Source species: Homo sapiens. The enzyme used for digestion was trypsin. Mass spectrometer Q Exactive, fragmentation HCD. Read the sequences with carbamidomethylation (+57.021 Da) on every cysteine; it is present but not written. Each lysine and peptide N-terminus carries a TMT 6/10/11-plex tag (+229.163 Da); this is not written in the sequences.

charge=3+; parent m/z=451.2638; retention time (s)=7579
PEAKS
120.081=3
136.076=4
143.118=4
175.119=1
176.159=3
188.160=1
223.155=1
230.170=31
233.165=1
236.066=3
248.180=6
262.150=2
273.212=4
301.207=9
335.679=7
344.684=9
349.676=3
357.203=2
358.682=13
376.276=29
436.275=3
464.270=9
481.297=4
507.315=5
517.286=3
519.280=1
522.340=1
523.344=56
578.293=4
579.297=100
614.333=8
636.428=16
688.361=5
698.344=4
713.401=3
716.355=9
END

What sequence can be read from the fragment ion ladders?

The 3+ precursor at m/z 451.2638 corresponds to a neutral mass of 1350.770 Da.

y series, C-terminal end first, starting from the mass of water plus a proton (19.018):
y1 376.276: +357.258 = K(+229.16)
y2 523.344: +147.068 = F
y3 636.428: +113.084 = L/I
From: last y ion; to: whole peptide (MH+); difference: 715.35 = a stretch that the mass alone does not identify

Starting from a proton (1.007), the b series reads from the N-terminus:
b1 301.207: +300.200 = A with the terminal +229.16
b2 464.270: +163.063 = Y
b3 579.297: +115.027 = D
b4 716.355: +137.058 = H
The gap from the last b ion to the whole peptide (MH+, less water) is 617.41, which corresponds to a stretch that the mass alone does not identify

Peptide match AYDHLFK; calc. mass 1350.770 Da. Note that the steps do not separate L from I.

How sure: firm
Peaks accounted for: {"imm(F)": 120.081, "imm(Y)": 136.076, "intact tag": 230.170, "a1": 273.212, "b1": 301.207, "b4-H2O^2": 349.676, "b4^2": 358.682, "y1": 376.276, "a2": 436.275, "b2": 464.270, "y6-H2O^2": 517.286, "y2": 523.344, "b3": 579.297, "y3": 636.428, "a4": 688.361, "b4-H2O": 698.344, "b4": 716.355}